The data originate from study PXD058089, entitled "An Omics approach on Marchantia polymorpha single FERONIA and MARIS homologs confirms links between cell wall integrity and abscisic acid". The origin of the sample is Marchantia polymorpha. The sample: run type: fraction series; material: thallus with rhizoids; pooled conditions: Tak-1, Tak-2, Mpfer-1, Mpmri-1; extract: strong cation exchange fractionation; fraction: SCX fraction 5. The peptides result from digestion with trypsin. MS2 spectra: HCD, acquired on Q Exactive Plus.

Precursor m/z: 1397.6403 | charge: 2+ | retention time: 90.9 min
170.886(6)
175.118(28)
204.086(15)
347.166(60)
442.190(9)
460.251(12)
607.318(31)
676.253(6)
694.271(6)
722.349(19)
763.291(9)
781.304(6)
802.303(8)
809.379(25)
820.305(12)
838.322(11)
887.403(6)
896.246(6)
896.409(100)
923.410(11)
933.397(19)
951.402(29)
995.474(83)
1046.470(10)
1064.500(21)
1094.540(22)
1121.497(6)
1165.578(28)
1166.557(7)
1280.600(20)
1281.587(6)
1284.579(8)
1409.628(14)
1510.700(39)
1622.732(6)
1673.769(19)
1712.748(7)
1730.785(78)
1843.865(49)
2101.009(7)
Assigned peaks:
175.118 y(1)
347.166 y(3)
460.251 y(4)
607.318 y(5)
722.349 y(6)
809.379 y(7)
896.409 y(8)
995.474 y(9)
1094.540 y(10)
1165.578 y(11)
1280.600 y(12)
1409.628 y(13)
1510.700 y(14)
1673.769 y(15)
1730.785 y(16)
1843.865 y(17)
2101.009 y(20)
694.271 b(7)
781.304 b(8)
838.322 b(9)
951.402 b(10)
1064.500 b(11)
1121.497 b(12)
1284.579 b(13)
1712.748 y(16)-H2O
442.190 b(5)-H2O
676.253 b(7)-H2O
763.291 b(8)-H2O
820.305 b(9)-H2O
887.403 b(10)-CH4SO
933.397 b(10)-H2O
1046.470 b(11)-H2O
923.410 a(10)
Sequence: AASETSM[Oxidation]SGILGYTEDAVVSSDFIGDR
ID confidence: 0.99
Modified residues: oxidation on M7 | Chemical formula: C117H184N30O47S | Precursor mass error: +0.3 ppm | Cleavages seen: 19 of 26 | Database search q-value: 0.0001 | Source protein: Glyceraldehyde-3-phosphate dehydrogenase (AXG93_4666s1030, A0A176W3A2) | Residues: 356-382 | Taxon: Marchantia polymorpha